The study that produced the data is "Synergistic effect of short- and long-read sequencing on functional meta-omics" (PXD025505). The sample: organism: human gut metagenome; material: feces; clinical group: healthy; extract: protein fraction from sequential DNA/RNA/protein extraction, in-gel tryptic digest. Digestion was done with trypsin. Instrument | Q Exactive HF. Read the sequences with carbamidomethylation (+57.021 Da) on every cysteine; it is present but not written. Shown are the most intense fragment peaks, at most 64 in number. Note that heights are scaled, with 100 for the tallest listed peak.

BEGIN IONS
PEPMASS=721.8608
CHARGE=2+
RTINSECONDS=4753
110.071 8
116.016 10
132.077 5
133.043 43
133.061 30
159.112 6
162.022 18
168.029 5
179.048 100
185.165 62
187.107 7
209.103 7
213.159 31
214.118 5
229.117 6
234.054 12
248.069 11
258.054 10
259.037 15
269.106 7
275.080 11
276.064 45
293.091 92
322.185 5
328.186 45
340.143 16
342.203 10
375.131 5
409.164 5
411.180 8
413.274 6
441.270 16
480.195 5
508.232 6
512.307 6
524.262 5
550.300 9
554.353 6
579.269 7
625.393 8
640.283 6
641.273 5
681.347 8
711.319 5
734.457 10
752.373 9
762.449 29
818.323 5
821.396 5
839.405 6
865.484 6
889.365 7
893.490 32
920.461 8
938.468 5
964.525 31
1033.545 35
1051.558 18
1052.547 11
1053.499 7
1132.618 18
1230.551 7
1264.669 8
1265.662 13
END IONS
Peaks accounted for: y1 at 179.05 | y2 at 293.09 | y7 at 818.32 | y8 at 889.37 | y11 at 1230.55 | b2 at 213.16 | b3 at 328.19 | b4 at 441.27 | b5 at 554.35 | b6 at 625.39 | b7 at 762.45 | b8 at 893.49 | b9 at 964.53 | b10 at 1051.56 | b12 at 1264.67 | y2-H2O at 275.08 | y2-NH3 at 276.06 | y3-NH3 at 375.13 | b10-H2O at 1033.55 | b11-H2O at 1132.62 | a2 at 185.17 | a4 at 413.27 | a7 at 734.46 | internal SV-CO at 159.11 | internal SV at 187.11 | internal AH at 209.10 | internal VN at 214.12 | internal LD at 229.12 | internal HM at 269.11 | internal IAH at 322.19 | internal AHM at 340.14 | internal LDL at 342.20 | internal AHMA at 411.18 | imm H at 110.07 | imm C(cam) at 133.04
What it could be:
1) VLDLIAHMASVNC - 0.99
Mods: only the fixed ones; Molecular formula: C61H103N17O19S2; Precursor error: +0.9 ppm; Explained intensity: 75%; Bond coverage: 11 of 12; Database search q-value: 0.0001; Measured neutral mass: 1441.707 Da